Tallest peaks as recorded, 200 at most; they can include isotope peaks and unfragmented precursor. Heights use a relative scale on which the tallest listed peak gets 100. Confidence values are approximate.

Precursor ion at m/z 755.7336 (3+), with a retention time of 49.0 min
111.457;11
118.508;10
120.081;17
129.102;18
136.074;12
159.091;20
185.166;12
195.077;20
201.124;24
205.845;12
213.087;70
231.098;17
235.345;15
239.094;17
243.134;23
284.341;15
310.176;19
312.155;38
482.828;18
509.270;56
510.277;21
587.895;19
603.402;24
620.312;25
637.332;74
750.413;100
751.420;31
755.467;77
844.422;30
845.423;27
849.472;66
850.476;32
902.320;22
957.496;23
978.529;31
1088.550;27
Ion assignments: {"310.176": "y2 +YK", "509.270": "y4 +AQ", "637.332": "y5 +Q", "750.413": "y6 +L", "849.472": "y7 +V", "978.529": "y8 +E", "231.098": "b2 +ET", "129.102": "y1-H2O", "620.312": "y5-NH3", "213.087": "b2-H2O", "312.155": "b3-H2O", "201.124": "internal TV", "243.134": "internal EL", "120.081": "imm. F", "136.074": "imm. Y", "510.277": "y4 M+1", "751.420": "y6 M+1", "850.476": "y7 M+1"}
Peptide matches:
1. ETVPIKDNFELEVLQAQYK at M+1	probable
Elemental formula: C103H162N24O33
Matched intensity: 63%
Source protein: ATR-interacting protein (ATRIP, Q8WXE1)
Residues whose order the peaks leave open: E1-T2, V3-L11, A16-Q17, Y18-K19

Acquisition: The sample was taken from Homo sapiens. For digestion, trypsin was used. Fragmentation = HCD.